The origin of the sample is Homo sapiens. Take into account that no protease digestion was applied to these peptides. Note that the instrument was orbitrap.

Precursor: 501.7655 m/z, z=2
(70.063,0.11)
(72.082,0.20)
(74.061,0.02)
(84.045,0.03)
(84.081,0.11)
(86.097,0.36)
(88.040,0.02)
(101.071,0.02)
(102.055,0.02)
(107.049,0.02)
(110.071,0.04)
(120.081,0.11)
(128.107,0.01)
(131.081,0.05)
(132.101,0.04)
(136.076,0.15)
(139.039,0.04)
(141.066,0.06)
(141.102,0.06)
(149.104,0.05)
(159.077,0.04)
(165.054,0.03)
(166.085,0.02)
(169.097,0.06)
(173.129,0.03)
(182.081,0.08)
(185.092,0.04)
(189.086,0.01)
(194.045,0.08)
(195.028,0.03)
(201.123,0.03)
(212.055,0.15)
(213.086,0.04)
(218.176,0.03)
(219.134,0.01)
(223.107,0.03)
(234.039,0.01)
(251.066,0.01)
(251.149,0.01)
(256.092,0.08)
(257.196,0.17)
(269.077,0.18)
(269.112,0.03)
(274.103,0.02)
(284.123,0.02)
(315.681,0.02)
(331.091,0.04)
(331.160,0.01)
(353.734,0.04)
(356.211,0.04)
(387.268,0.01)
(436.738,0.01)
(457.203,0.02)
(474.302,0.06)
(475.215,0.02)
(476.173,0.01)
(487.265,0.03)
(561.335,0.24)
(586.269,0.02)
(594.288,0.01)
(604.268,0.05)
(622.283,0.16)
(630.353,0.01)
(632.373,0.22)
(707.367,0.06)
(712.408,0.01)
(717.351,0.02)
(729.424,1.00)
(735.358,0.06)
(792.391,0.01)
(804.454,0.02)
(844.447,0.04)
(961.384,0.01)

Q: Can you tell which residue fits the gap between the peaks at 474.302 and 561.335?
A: The residue mass of serine (S) is 87.032, which matches the gap of 87.033.

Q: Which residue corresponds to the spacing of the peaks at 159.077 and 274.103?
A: The spacing comes out at 115.026. That corresponds to aspartate (D), residue mass 115.027.

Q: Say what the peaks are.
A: {"70.063": "immonium P", "72.082": "immonium V", "86.097": "immonium L/I", "88.040": "immonium D", "131.081": "a2", "141.066": "b2-H2O", "141.102": "internal PA-CO", "159.077": "b2", "169.097": "internal PA", "173.129": "internal SL-CO", "185.092": "internal DP-CO", "201.123": "internal SL", "213.086": "internal DP", "256.092": "b3-H2O", "274.103": "b3", "284.123": "internal DPA", "356.211": "y7-H2O++", "387.268": "y3", "474.302": "y4", "561.335": "y5", "632.373": "y6", "729.424": "y7", "844.447": "y8"}

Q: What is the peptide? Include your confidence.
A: ASDPASSLRV (99%)

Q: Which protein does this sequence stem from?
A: RalBP1-associated Eps domain-containing protein 1 (REPS1, Q96D71), residues 661 to 670.

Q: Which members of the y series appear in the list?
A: y3, y4, y5, y6, y7 and y8.

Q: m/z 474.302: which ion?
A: The peak at m/z 474.302 comes from y4, that is, the last 4 residues (SLRV), charge 1+.